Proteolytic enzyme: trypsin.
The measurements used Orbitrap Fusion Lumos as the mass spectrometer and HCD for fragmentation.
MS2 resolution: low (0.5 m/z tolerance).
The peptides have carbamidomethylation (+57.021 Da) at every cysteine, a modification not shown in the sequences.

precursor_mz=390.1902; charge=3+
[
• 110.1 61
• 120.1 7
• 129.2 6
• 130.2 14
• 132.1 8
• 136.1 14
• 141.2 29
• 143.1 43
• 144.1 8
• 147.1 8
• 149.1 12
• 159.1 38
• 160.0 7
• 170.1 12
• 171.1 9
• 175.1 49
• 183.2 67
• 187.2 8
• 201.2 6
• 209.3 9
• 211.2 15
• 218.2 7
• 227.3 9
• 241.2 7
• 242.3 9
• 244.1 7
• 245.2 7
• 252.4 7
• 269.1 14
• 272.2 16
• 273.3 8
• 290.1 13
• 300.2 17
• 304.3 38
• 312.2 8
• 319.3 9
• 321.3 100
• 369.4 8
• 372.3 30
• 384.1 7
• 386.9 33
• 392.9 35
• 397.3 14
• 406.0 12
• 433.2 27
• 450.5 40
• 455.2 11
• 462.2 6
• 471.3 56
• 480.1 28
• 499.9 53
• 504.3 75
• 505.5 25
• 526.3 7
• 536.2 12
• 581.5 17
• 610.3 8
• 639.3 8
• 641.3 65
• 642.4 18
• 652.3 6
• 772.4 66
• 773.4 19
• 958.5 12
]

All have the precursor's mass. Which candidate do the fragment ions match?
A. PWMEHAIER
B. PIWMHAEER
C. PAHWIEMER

Candidate B: PIWMHAEER. The matched b and y ions number 5 for A, 14 for B and 5 for C.

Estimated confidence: confident
Annotated peaks: y5++ at 321.3 | y4+ at 504.3 | a2+ at 183.2 | y6+ at 772.4 | y5+ at 641.3 | Imm-H at 110.1 | y1+ at 175.1 | y2+ at 304.3 | Imm-W at 159.1 | y6++ at 386.9 | y7++ at 480.1 | y3+ at 433.2 | y6+ isotope at 773.4 | y5+ isotope at 642.4 | b2+ at 211.2 | b3+ at 397.3 | y7+ at 958.5 | y8++ at 536.2 | y5-H2O++ at 312.2